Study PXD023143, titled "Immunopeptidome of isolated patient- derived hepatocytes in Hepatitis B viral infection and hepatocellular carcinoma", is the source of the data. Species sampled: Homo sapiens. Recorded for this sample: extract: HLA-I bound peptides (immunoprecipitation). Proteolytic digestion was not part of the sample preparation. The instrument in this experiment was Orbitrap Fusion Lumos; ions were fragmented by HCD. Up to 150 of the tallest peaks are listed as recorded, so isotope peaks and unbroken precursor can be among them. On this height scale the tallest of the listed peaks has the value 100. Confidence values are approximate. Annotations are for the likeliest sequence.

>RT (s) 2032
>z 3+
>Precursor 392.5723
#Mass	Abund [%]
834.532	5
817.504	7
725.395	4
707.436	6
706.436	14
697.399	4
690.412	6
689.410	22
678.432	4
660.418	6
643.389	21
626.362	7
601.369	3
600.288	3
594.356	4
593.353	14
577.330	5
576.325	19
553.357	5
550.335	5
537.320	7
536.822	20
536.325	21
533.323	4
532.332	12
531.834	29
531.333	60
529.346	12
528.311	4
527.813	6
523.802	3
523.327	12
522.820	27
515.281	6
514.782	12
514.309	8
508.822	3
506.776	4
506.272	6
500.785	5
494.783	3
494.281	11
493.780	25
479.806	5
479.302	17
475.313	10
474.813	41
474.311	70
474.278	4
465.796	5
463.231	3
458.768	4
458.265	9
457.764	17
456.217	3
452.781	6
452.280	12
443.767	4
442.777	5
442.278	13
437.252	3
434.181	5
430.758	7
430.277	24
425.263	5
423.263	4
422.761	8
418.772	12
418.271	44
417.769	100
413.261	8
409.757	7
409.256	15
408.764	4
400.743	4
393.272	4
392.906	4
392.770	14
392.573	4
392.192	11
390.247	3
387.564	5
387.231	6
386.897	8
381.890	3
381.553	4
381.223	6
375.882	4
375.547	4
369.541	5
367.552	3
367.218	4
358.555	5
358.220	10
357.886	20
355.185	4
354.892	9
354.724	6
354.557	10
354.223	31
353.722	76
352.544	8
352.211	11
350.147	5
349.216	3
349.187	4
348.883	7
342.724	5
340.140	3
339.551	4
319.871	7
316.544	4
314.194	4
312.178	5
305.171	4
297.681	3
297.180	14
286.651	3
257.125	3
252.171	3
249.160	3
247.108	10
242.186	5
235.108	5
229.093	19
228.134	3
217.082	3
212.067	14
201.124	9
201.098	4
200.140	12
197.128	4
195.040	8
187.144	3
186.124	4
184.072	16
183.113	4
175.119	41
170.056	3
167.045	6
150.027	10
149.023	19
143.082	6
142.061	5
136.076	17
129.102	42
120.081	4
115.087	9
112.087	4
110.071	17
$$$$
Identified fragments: imm. R-NH3 (112.087); imm. Y (136.076); y1 (175.119); int(NI-CO) (200.140); a2 (201.098); b2-NH3 (212.067); int(NI) (228.134); b2 (229.093); int(IK) (242.186); y4^2 (297.180); y4^2 isotope (297.681); y2-NH3 (314.194); y7^3 (316.544); y5^2 (353.722); y5^2 isotope (354.223); y8^3 (354.557); y5^2 2nd isotope (354.724); y8^3 isotope (354.892); precursor-NH3^3 (386.897); precursor-NH3^3 isotope (387.231); precursor-NH3^3 2nd isotope (387.564); precursor^3 (392.573); precursor^3 isotope (392.906); y6-NH3^2 (409.256); y6-NH3^2 isotope (409.757); y3-NH3 (413.261); y6^2 (417.769); y6^2 isotope (418.271); y6^2 2nd isotope (418.772); y7-NH3^2 (465.796); y7^2 (474.311); y7^2 isotope (474.813); y7^2 2nd isotope (475.313); y8-NH3^2 (522.820); y8^2 (531.333); y8^2 isotope (531.834); y8^2 2nd isotope (532.332); y4-NH3 (576.325); y4-NH3 isotope (577.330); y4 (593.353); y4 isotope (594.356); y5-NH3 (689.410); y5-NH3 isotope (690.412); y5 (706.436); y5 isotope (707.436); y6-NH3 (817.504); y6 (834.532)
Proposed peptide: NNIKLYVRR - very strong
Formula: C52H90N18O13
Mass error: +1.4 ppm
Backbone bonds with an ion: 6 of 8
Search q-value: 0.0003